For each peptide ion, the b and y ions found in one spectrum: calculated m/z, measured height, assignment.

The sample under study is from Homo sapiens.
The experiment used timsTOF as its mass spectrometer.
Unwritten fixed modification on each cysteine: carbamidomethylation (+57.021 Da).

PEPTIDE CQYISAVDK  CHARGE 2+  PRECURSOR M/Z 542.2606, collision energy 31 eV
(262.140,34) (y2)
(361.208,26) (y3)
(432.245,10) (y4)
(452.160,100) (b3)
(519.277,38) (y5)
(565.244,13) (b4)
(632.361,16) (y6)
(652.276,20) (b5)
(795.425,18) (y7)
(923.483,15) (y8)

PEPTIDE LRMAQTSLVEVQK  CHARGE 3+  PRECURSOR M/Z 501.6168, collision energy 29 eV
(275.171,60) (y2)
(351.192,94) (b6++)
(451.250,56) (b8++)
(500.784,48) (b9++)
(503.282,58) (y4)
(565.305,38) (b10++)
(600.329,19) (b5)
(602.351,25) (y5)
(695.380,100) (y12++)
(802.467,40) (y7)
(901.492,27) (b8)
(903.515,41) (y8)

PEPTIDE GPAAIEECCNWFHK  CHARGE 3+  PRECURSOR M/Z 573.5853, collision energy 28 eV
(284.172,35) (y2)
(297.156,22) (b4)
(410.240,34) (b5)
(431.240,28) (y3)
(446.200,35) (y6++)
(526.215,34) (y7++)
(590.737,20) (y8++)
(617.319,25) (y4)
(655.258,34) (y9++)
(668.325,16) (b7)
(711.800,100) (y10++)
(731.362,42) (y5)
(747.319,30) (y11++)
(782.837,65) (y12++)
(891.393,11) (y6)
(1051.424,22) (y7)
(1180.466,15) (y8)
(1309.509,10) (y9)
(1422.593,9) (y10)

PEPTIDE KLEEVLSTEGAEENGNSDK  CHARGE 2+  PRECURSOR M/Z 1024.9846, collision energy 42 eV
(763.322,44) (y7)
(799.456,33) (b7)
(892.364,87) (y8)
(1020.423,83) (y10)
(1029.546,100) (b9)
(1149.465,44) (y11)
(1157.605,69) (b11)
(1337.545,51) (y13)
(1450.629,26) (y14)

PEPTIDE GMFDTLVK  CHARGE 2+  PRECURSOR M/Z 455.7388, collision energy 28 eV
(359.265,28) (y3)
(460.313,45) (y4)
(552.212,22) (b5)
(575.340,40) (y5)
(722.408,100) (y6)

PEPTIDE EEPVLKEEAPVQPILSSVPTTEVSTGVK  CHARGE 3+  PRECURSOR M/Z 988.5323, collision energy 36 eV
(303.203,47) (y3)
(404.250,42) (y4)
(491.282,54) (y5)
(509.774,61) (y10++)
(559.309,22) (y11++)
(561.787,56) (b10++)
(568.298,40) (b5)
(590.351,43) (y6)
(646.341,30) (y13++)
(675.351,70) (b12++)
(696.393,63) (b6)
(702.883,29) (y14++)
(780.419,75) (b14++)
(807.951,78) (y16++)
(820.441,43) (y8)
(825.435,35) (b7)
(836.961,50) (b15++)
(871.980,86) (y17++)
(880.477,100) (b16++)
(954.478,62) (b8)
(970.041,69) (y19++)
(973.528,48) (b18++)
(1018.542,70) (y10)
(1025.515,27) (b9)
(1117.610,47) (y11)
(1187.623,52) (b22++)
(1204.642,50) (y12)
(1291.674,79) (y13)
(1349.695,27) (b12)
(1353.252,53) (y26++)
(1359.708,53) (b26++)
(1404.758,42) (y14)

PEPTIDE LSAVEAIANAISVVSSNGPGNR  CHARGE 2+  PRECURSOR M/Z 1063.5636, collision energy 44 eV
(272.160,13) (b3)
(443.236,67) (y4)
(500.258,45) (y5)
(500.271,40) (b5)
(571.309,38) (b6)
(614.300,42) (y6)
(684.393,39) (b7)
(701.333,38) (y7)
(788.365,43) (y8)
(869.473,63) (b9)
(887.433,29) (y9)
(940.510,100) (b10)
(986.501,20) (y10)
(1053.594,43) (b11)
(1073.533,38) (y11)
(1140.626,32) (b12)
(1186.617,35) (y12)
(1257.655,31) (y13)
(1371.698,19) (y14)
(1442.735,38) (y15)
(1555.819,21) (y16)
(1626.856,20) (y17)

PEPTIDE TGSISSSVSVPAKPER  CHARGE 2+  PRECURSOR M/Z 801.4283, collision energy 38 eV
(246.108,100) (b3)
(359.193,56) (b4)
(401.214,36) (y3)
(446.225,38) (b5)
(529.309,56) (y4)
(533.257,30) (b6)
(600.346,40) (y5)
(697.399,100) (y6)
(719.357,28) (b8)
(796.468,33) (y7)
(806.389,51) (b9)
(883.500,44) (y8)
(982.568,33) (y9)
(1069.600,20) (y10)
(1156.632,43) (y11)
(1201.642,37) (b13)
(1243.664,65) (y12)

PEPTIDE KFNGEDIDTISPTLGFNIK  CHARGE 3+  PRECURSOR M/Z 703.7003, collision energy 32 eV
(374.240,58) (y3)
(445.261,57) (y8++)
(578.330,50) (y5)
(691.305,27) (b6)
(889.514,53) (y8)
(919.416,100) (b8)
(976.546,41) (y9)
(1020.463,40) (b9)

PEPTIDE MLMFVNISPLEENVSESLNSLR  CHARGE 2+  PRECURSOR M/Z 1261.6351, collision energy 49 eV
(375.235,83) (y3)
(376.172,85) (b3)
(489.278,100) (y4)
(523.241,82) (b4)
(602.362,67) (y5)
(622.309,99) (b5)
(689.394,63) (y6)
(736.352,78) (b6)
(818.437,60) (y7)
(849.436,89) (b7)
(905.469,62) (y8)
(936.468,33) (b8)
(1118.580,56) (y10)
(1146.605,41) (b10)
(1586.802,36) (y14)
(1673.834,55) (y15)

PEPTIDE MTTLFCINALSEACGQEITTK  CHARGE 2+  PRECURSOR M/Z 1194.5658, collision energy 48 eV
(349.208,92) (y3)
(447.227,59) (b4)
(462.292,96) (y4)
(594.296,76) (b5)
(754.326,46) (b6)
(776.415,38) (y7)
(867.410,42) (b7)
(936.445,38) (y8)
(981.453,42) (b8)
(1007.483,100) (y9)
(1136.525,51) (y10)
(1223.557,32) (y11)
(1252.606,32) (b11)
(1336.641,27) (y12)

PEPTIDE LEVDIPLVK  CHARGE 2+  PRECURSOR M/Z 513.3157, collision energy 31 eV
(243.134,100) (b2)
(342.202,29) (b3)
(359.265,19) (y3)
(456.318,93) (y4)
(457.229,16) (b4)
(569.402,41) (y5)
(570.313,25) (b5)
(667.366,10) (b6)
(684.429,78) (y6)
(783.497,79) (y7)
(879.519,11) (b8)
(912.540,24) (y8)

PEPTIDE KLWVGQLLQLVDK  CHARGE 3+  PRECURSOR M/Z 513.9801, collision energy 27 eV
(262.140,54) (y2)
(301.679,40) (y5++)
(358.221,52) (y6++)
(361.208,19) (y3)
(428.266,36) (b3)
(469.795,42) (b8++)
(474.292,46) (y4)
(527.334,39) (b4)
(584.355,58) (b5)
(602.351,100) (y5)
(712.414,32) (b6)
(715.435,87) (y6)
(825.498,69) (b7)
(828.519,16) (y7)
(938.582,27) (b8)
(1013.599,29) (y9)
(1066.641,28) (b9)

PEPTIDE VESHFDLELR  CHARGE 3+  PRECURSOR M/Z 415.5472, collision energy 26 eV
(288.203,79) (y2)
(417.246,49) (y3)
(465.246,100) (y7++)
(508.762,60) (y8++)
(530.330,54) (y4)
(573.283,41) (y9++)
(600.278,32) (b5)
(645.357,33) (y5)
(792.425,50) (y6)
(929.484,38) (y7)